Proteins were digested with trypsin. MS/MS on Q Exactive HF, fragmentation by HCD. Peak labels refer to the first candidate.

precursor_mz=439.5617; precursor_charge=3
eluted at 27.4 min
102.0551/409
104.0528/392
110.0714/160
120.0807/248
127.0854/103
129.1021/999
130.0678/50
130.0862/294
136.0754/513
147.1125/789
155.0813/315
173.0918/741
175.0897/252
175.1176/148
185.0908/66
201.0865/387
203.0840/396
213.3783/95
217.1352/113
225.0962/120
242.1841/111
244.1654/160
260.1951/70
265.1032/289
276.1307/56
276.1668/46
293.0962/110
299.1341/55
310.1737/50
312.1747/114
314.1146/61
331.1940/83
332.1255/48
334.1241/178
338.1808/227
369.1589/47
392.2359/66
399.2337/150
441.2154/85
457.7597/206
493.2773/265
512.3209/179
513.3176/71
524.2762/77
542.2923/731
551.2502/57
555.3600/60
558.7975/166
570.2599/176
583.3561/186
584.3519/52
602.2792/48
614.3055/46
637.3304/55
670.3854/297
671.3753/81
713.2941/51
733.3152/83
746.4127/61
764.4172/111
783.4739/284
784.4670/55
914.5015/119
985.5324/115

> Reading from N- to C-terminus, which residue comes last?
Lysine [K].

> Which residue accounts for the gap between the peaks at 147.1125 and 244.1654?
Observed difference: 97.0529. Matching residue: proline (P). Residue mass: 97.0528.

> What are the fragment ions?
147.1125 y1, 244.1654 y2, 331.1940 y3, 542.2923 y5, 670.3854 y6, 783.4739 y7, 392.2359 y7²⁺, 914.5015 y8, 457.7597 y8²⁺, 493.2773 y9²⁺, 558.7975 y10²⁺, 201.0865 b2, 332.1255 b3, 129.1021 y1-H2O, 130.0862 y1-NH3, 524.2762 y5-H2O, 614.3055 y11-H2O²⁺, 314.1146 b3-H2O, 173.0918 a2, 175.0897 MA-CO internal, 185.0908 SP internal, 203.0840 MA internal, 242.1841 LK internal, 299.1341 PNS internal, 334.1241 MAM internal, 102.0551 imm E, 104.0528 imm M

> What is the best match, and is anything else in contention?
AEMAMLKPNSPK
Reliability: 0.99

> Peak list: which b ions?
b2 and b3.